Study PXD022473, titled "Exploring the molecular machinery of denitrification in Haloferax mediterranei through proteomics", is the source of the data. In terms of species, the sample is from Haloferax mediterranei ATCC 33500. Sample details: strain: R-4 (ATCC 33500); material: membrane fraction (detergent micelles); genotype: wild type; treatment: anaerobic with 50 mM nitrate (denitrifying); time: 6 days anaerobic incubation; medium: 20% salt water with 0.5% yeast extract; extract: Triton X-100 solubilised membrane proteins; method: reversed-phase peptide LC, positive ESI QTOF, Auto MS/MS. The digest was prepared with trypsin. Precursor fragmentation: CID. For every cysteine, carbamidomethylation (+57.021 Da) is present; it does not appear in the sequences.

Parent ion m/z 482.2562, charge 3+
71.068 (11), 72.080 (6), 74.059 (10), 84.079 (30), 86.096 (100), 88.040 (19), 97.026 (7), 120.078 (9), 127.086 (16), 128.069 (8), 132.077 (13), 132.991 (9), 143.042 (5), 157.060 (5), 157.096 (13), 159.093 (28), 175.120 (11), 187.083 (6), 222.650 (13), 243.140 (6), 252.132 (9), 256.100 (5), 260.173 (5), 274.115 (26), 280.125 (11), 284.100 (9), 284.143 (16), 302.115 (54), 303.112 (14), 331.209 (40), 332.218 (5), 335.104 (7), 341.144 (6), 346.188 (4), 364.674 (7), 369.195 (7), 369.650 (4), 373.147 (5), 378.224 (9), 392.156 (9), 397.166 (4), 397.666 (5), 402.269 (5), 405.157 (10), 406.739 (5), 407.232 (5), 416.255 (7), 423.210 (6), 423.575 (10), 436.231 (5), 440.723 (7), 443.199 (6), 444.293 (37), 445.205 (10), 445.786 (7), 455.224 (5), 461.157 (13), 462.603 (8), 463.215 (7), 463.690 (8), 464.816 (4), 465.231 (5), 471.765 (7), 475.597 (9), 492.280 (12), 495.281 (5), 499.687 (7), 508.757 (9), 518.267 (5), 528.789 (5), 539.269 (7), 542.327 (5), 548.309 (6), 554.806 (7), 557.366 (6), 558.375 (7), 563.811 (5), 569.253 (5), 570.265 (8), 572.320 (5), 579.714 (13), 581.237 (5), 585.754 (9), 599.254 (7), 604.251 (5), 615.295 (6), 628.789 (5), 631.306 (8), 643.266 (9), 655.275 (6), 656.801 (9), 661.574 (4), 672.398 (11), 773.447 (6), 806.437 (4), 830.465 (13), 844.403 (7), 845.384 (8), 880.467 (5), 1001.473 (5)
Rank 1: DWAAK(carb)GTDLLGVR (0.90)
Mods: carbamylation on K5
Molecular formula: C63H101N19O20
Backbone bonds with an ion: 8 of 12
From protein: Aconitate hydratase (acnA, I3R1X8)
Residues: 811-823
Organism: Haloferax mediterranei
Measured neutral mass: 1443.747 Da
Stretches of unproven order: D1-W2, A4-K5, D8-L9, G11-V12
Fragment ions: 72.08 [Imm-V] | 74.06 [Imm-T] | 86.10 [Imm-L/I] | 88.04 [a1] | 157.10 [GV internal] | 159.09 [Imm-W] | 175.12 [y1] | 222.65 [y4(2+)] | 274.12 [a2] | 284.10 [b2-H2O] | 302.12 [b2] | 331.21 [y3] | 373.15 [b3] | 378.22 [y7-H2O(2+)] | 406.74 [y8-H2O(2+)] | 407.23 [y8-NH3(2+)] | 444.29 [y4] | 445.21 [K(carb)GTD internal] | 492.28 [y9-H2O(2+)] | 563.81 [y11-NH3(2+)] | 572.32 [y11(2+)] | 615.30 [b5] | 655.28 [b6-NH3] | 672.40 [y6] | 773.45 [y7] | 830.47 [y8] | 1001.47 [b9]